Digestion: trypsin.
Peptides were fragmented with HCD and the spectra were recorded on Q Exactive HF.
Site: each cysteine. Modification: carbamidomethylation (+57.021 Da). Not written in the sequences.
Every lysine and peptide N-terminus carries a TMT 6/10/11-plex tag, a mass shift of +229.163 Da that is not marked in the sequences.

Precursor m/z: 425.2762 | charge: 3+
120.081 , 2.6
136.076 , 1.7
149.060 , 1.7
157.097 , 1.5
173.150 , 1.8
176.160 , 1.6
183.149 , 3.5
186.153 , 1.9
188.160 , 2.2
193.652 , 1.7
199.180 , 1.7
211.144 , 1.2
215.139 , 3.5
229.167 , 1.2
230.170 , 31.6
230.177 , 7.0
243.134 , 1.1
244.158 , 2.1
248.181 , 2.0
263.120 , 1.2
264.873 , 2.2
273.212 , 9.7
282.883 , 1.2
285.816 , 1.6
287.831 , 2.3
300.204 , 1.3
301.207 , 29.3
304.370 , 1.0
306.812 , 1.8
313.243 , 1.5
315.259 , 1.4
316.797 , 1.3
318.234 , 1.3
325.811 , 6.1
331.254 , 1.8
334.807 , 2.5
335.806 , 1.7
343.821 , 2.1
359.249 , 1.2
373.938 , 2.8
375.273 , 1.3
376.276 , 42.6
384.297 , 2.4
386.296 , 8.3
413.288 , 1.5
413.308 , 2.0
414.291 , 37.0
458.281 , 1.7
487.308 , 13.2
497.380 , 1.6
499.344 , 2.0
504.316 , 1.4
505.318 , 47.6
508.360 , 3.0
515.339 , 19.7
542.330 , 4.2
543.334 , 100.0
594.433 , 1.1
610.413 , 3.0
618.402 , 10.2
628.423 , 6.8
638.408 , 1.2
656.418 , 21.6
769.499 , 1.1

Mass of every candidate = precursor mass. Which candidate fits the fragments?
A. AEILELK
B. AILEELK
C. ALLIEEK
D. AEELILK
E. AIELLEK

The answer is E. A count of matched b and y ions gives 6 for A, 6 for B, 6 for C, 3 for D and 9 for E.

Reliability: 99%
Explained peaks: {"543.334": "b3", "505.318": "y2", "376.276": "y1", "414.291": "b2", "230.170": "whole tag", "301.207": "b1", "656.418": "b4", "515.339": "a3", "487.308": "y6++", "618.402": "y3", "273.212": "a1", "386.296": "a2", "628.423": "a4", "215.139": "IE-CO internal", "244.158": "y2-H2O++", "359.249": "y1-NH3", "638.408": "b4-H2O", "243.134": "IE internal", "769.499": "b5"}